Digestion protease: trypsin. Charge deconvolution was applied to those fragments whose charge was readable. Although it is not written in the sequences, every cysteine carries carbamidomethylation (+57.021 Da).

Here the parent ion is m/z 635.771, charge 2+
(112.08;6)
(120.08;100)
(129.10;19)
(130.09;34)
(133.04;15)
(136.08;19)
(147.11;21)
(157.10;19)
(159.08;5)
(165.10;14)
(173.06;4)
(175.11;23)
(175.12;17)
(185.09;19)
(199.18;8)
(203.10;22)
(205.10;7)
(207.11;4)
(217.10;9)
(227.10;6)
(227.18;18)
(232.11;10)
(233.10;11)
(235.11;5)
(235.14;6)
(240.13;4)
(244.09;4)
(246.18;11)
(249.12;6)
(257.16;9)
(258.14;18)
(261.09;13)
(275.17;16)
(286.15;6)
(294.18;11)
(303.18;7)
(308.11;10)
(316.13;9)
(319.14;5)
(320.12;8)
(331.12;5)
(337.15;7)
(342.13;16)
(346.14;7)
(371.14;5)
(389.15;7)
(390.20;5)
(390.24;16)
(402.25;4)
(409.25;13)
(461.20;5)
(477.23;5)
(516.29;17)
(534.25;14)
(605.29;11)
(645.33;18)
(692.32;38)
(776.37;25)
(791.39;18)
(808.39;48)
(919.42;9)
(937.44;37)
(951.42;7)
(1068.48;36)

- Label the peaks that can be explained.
  y1 at 147.11 | y2 at 275.17 | y3 at 390.20 | y4 at 477.23 | y5 at 534.25 | y6 at 605.29 | y7 at 692.32 | y8 at 791.39 | y9 at 951.42 | b2 at 173.06 | b3 at 320.12 | y1-18 at 129.10 | y1-17 at 130.09 | y2-18 at 257.16 | y2-17 at 258.14 | int. SDQ at 331.12 | imm. F at 120.08 | imm. C(cam) at 133.04

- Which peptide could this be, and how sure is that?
  GDFCVSAGSDQK, confident, 99%

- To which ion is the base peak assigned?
  The peak at m/z 120.08 belongs to imm. F, i.e. the immonium ion of phenylalanine.

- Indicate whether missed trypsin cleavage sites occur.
  No missed sites.